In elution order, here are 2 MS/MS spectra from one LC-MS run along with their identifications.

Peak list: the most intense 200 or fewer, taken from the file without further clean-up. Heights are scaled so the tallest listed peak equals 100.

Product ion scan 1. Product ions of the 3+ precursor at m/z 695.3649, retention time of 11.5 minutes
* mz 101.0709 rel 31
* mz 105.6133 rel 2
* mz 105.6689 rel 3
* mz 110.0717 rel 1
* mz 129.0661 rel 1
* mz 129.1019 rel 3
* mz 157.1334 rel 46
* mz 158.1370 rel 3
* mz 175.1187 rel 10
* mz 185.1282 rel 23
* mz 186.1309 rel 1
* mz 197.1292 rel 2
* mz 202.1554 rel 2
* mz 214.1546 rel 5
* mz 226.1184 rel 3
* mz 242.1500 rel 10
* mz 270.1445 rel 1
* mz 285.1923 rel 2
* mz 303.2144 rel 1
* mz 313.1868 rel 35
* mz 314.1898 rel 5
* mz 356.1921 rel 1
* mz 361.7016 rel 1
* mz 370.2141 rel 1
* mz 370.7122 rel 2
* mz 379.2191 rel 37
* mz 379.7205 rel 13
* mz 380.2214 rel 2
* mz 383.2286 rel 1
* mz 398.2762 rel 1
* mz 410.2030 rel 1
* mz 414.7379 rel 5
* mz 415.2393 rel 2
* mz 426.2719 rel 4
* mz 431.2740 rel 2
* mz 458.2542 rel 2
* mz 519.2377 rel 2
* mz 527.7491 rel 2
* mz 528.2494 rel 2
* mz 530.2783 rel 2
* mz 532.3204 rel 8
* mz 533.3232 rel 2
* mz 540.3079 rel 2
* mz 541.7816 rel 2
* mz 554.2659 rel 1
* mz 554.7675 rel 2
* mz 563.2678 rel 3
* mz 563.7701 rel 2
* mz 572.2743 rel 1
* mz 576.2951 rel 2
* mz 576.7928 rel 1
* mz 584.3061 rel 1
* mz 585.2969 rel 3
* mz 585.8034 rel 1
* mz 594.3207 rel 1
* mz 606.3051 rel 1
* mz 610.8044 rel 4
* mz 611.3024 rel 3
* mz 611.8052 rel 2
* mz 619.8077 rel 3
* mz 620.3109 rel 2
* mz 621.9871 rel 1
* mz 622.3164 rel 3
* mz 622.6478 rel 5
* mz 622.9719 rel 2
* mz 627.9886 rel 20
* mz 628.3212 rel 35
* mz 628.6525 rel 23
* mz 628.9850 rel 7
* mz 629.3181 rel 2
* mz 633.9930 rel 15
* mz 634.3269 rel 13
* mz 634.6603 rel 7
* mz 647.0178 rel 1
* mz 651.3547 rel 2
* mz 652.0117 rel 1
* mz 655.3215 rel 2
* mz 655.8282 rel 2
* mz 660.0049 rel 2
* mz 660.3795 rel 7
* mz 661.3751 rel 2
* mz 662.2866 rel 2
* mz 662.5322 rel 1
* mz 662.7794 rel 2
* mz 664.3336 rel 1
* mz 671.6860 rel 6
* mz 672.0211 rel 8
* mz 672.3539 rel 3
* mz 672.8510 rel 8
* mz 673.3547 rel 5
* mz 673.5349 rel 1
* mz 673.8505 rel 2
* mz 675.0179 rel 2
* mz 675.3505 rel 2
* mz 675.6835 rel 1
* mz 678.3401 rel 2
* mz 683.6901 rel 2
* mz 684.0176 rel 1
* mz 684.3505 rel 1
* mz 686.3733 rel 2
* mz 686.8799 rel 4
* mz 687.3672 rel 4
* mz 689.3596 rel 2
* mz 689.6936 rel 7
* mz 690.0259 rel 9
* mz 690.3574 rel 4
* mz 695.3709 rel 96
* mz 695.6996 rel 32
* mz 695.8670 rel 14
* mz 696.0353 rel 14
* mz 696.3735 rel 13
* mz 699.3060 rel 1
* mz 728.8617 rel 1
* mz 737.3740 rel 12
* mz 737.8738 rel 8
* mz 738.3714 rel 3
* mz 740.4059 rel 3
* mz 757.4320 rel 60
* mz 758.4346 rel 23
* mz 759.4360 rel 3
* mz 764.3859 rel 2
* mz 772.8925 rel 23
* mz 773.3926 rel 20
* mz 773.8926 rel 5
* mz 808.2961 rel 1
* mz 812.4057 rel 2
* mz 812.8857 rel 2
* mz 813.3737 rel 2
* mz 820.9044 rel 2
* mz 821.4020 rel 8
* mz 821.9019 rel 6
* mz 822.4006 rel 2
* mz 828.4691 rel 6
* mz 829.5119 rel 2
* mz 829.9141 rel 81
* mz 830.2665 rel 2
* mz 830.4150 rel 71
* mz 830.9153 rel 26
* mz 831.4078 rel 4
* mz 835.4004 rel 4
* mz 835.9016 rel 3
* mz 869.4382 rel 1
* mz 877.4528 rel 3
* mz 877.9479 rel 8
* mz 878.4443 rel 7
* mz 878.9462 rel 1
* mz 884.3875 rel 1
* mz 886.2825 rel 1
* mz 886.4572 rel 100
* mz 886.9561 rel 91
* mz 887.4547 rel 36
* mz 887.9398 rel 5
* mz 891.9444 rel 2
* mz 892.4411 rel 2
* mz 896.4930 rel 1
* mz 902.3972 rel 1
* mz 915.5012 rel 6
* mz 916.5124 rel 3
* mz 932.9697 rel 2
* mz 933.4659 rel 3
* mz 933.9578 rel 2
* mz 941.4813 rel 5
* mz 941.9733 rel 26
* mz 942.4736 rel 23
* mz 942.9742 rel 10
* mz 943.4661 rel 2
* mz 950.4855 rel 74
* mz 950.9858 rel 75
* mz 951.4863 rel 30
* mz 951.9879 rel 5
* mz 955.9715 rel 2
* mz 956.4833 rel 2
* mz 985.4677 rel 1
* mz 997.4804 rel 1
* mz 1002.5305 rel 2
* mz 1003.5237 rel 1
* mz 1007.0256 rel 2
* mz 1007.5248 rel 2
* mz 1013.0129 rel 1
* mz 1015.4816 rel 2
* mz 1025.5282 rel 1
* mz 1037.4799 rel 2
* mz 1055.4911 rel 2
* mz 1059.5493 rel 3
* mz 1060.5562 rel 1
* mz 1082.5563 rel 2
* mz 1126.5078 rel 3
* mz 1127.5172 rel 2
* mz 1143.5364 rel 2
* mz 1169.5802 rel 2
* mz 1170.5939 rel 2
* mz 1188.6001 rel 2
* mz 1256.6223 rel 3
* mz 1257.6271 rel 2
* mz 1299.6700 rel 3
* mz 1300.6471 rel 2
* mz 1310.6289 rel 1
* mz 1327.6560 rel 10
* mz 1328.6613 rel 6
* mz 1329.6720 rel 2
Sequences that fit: {"ALQLNAEREGSSAPQTQKR": "99%"}
Mass error: -2.0 ppm; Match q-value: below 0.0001; Source protein: Sel1 domain protein repeat-containing protein (Amuc_0225, B2UMB9); Neutral mass: 2083.073 Da
Interpreted peaks:
- imm Q, 101.0709
- a2, 157.1334
- a2 isotope, 158.1370
- y1, 175.1187
- b2, 185.1282
- b2 isotope, 186.1309
- internal LQ-CO, 214.1546
- internal PQ, 226.1184
- internal LQ, 242.1500
- a3, 285.1923
- y2, 303.2144
- b3, 313.1868
- b3 isotope, 314.1898
- internal QLN, 356.1921
- y6-H2O 2+, 370.2141
- y6 2+, 379.2191
- y6 2+ isotope, 379.7205
- y6 2+ 2nd isotope, 380.2214
- a4, 398.2762
- y7 2+, 414.7379
- y7 2+ isotope, 415.2393
- b4, 426.2719
- y3, 431.2740
- y8 2+, 458.2542
- y10 2+, 530.2783
- y4, 532.3204
- y4 isotope, 533.3232
- b5, 540.3079
- b10 2+, 541.7816
- b11-H2O 2+, 576.2951
- b11-H2O 2+ isotope, 576.7928
- b11 2+, 585.2969
- b11 2+ isotope, 585.8034
- b6-NH3, 594.3207
- b12-H2O 2+, 619.8077
- b12-H2O 2+ isotope, 620.3109
- y17 3+, 633.9930
- y17 3+ isotope, 634.3269
- y17 3+ 2nd isotope, 634.6603
- b13-H2O 2+, 655.3215
- b13-H2O 2+ isotope, 655.8282
- y5, 660.3795
- b13 2+, 664.3336
- y18 3+, 671.6860
- y18 3+ isotope, 672.0211
- y18 3+ 2nd isotope, 672.3539
- y12 2+, 672.8510
- y12 2+ isotope, 673.3547
- y12 2+ 2nd isotope, 673.8505
- parent-H2O 3+, 689.3596
- parent-NH3 3+, 689.6936
- parent-NH3 3+ isotope, 690.0259
- parent-NH3 3+ 2nd isotope, 690.3574
- parent 3+, 695.3709
- parent 3+ isotope, 695.6996
- parent 3+ 2nd isotope, 696.0353
- parent 3+ 3rd isotope, 696.3735
- y13-NH3 2+, 728.8617
- y13 2+, 737.3740
- y13 2+ isotope, 737.8738
- y13 2+ 2nd isotope, 738.3714
- y6, 757.4320
- y6 isotope, 758.4346
- y6 2nd isotope, 759.4360
- y14-NH3 2+, 764.3859
- y14 2+, 772.8925
- y14 2+ isotope, 773.3926
- y14 2+ 2nd isotope, 773.8926
- y15-H2O 2+, 820.9044
- y15-NH3 2+, 821.4020
- y15-NH3 2+ isotope, 821.9019
- y15-NH3 2+ 2nd isotope, 822.4006
- y7, 828.4691
- y15 2+, 829.9141
- y15 2+ isotope, 830.4150
- y15 2+ 2nd isotope, 830.9153
- y16-H2O 2+, 877.4528
- y16-NH3 2+, 877.9479
- y16-NH3 2+ isotope, 878.4443
- y16-NH3 2+ 2nd isotope, 878.9462
- y16 2+, 886.4572
- y16 2+ isotope, 886.9561
- y16 2+ 2nd isotope, 887.4547
- b8, 896.4930
- y8, 915.5012
- y8 isotope, 916.5124
- y17-H2O 2+, 941.4813
- y17-NH3 2+, 941.9733
- y17-NH3 2+ isotope, 942.4736
- y17-NH3 2+ 2nd isotope, 942.9742
- y17 2+, 950.4855
- y17 2+ isotope, 950.9858
- y17 2+ 2nd isotope, 951.4863
- y17 2+ 3rd isotope, 951.9879
- y9, 1002.5305
- y18 2+, 1007.0256
- y18 2+ isotope, 1007.5248
- b9, 1025.5282
- y10, 1059.5493
- y10 isotope, 1060.5562
- b10, 1082.5563
- b11, 1169.5802
- b11 isotope, 1170.5939
- y11, 1188.6001
- b12, 1256.6223
- b12 isotope, 1257.6271
- a13, 1299.6700
- b13-NH3, 1310.6289
- b13, 1327.6560
- b13 isotope, 1328.6613
- b13 2nd isotope, 1329.6720

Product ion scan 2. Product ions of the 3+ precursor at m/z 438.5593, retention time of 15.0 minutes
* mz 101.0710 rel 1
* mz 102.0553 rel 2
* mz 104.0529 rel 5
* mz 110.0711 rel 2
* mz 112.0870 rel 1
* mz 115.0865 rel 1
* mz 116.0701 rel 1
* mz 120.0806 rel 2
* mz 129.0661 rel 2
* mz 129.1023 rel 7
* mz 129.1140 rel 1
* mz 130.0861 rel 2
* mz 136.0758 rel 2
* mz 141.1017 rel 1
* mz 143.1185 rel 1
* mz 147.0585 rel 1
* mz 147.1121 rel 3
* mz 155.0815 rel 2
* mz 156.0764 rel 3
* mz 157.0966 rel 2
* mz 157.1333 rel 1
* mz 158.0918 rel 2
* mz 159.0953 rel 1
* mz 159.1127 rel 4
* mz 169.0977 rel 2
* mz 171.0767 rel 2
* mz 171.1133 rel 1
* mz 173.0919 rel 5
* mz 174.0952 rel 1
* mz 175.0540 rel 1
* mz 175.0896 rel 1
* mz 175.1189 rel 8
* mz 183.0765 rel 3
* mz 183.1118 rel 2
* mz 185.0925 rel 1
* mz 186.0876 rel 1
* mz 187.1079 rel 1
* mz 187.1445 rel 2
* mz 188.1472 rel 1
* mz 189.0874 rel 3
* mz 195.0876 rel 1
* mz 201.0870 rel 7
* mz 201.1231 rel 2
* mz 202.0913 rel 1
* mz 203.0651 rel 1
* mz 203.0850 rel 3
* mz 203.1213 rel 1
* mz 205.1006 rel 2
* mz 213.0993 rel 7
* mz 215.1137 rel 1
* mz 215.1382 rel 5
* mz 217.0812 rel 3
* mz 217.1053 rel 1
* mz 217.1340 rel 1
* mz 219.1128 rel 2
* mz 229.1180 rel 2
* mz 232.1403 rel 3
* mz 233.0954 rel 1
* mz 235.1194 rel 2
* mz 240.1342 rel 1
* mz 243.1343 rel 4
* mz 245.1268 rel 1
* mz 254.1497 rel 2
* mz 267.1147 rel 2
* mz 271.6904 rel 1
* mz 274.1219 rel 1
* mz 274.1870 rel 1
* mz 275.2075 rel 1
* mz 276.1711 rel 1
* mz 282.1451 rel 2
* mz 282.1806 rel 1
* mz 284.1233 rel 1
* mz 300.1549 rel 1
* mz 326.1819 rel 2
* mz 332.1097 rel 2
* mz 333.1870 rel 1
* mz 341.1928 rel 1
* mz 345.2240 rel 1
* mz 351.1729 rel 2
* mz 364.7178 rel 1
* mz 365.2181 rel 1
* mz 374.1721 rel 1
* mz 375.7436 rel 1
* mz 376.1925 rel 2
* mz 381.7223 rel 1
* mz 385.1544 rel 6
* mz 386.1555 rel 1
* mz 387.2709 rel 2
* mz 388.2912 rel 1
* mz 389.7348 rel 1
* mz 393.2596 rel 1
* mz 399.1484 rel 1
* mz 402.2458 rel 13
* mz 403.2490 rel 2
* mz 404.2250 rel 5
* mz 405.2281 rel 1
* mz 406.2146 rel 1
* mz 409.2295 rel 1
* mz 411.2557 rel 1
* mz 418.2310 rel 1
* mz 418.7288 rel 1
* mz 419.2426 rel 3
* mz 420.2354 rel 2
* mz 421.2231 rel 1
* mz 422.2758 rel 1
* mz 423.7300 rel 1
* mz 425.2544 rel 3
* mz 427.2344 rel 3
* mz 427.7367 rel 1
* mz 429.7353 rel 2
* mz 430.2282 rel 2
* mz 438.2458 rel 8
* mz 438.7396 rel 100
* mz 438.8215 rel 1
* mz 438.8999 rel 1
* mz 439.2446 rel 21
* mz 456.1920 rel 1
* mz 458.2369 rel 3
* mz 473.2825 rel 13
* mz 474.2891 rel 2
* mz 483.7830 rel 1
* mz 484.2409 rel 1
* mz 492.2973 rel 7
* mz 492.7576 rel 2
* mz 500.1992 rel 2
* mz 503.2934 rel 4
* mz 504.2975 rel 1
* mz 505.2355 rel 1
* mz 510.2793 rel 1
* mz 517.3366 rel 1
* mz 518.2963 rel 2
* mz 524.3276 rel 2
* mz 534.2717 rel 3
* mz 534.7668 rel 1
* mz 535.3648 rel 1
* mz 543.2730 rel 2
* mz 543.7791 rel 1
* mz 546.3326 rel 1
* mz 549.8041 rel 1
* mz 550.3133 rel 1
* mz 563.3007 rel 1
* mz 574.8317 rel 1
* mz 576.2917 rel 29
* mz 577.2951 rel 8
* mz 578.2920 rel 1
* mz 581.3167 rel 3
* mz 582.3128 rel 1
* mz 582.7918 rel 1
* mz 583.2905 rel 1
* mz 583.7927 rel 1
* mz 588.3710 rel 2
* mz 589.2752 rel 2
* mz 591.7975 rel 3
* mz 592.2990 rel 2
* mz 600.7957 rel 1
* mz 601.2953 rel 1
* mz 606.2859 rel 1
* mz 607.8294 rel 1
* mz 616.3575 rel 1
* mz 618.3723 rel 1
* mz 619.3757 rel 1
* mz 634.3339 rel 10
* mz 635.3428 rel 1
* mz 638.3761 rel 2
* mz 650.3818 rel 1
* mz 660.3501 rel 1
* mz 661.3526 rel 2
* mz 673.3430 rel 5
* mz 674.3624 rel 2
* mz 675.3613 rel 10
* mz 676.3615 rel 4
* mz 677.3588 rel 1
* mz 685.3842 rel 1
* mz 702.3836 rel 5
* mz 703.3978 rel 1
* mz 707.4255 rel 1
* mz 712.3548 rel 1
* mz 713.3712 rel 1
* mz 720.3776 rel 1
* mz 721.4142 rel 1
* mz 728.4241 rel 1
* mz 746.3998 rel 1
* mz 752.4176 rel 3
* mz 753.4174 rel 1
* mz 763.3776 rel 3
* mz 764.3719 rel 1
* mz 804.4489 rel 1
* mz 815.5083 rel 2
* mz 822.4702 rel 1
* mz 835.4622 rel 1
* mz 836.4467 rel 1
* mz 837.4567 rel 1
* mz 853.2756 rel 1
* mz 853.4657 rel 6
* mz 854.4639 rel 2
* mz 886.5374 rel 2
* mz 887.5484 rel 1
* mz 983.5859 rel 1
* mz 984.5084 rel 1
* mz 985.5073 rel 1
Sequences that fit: {"LDTMTNNHLVR": "99%"}
Mass error: +0.2 ppm; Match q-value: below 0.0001; Source protein: HNH Cas9-type domain-containing protein (Amuc_2010, B2UP49); Neutral mass: 1312.656 Da
Interpreted peaks:
- imm M, 104.0529
- imm H, 110.0711
- imm R-NH3, 112.0870
- imm R, 129.1140
- y1-NH3, 158.0918
- y1, 175.1189
- a2, 201.1231
- b2, 229.1180
- y2, 274.1870
- y3, 387.2709
- y7-H2O 2+, 418.2310
- y7-NH3 2+, 418.7288
- y7 2+, 427.2344
- y7 2+ isotope, 427.7367
- y8-NH3 2+, 484.2409
- y8 2+, 492.7576
- y4, 524.3276
- y9-H2O 2+, 534.2717
- y9-NH3 2+, 534.7668
- y9 2+, 543.2730
- y9 2+ isotope, 543.7791
- y10-H2O 2+, 591.7975
- y10-H2O 2+ isotope, 592.2990
- y10 2+, 600.7957
- y10 2+ isotope, 601.2953
- y5, 638.3761
- y6, 752.4176
- y6 isotope, 753.4174
- y7-H2O, 835.4622
- y7-NH3, 836.4467
- y7-NH3 isotope, 837.4567
- y7, 853.4657
- y7 isotope, 854.4639
- y8, 984.5084
- y8 isotope, 985.5073
Likely also present: TDDPALNAELKK [z=3] - y1 147.1121, b2 217.0812, y2 275.2075, b3 332.1097, y3 388.2912, b5 500.1992, y4 517.3366, y5 588.3710, y8 886.5374, y9 983.5859

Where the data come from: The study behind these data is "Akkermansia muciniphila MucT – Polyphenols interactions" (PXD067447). The sample is from Akkermansia muciniphila ATCC BAA-835. Recorded for this sample: strain: MucT (ATCC BAA-835); material: cells; medium: basal medium; treatment: vehicle control; time: 12 h. Protein digestion was performed with trypsin. Tandem mass spectra were obtained on Orbitrap Exploris 480 by means of HCD fragmentation.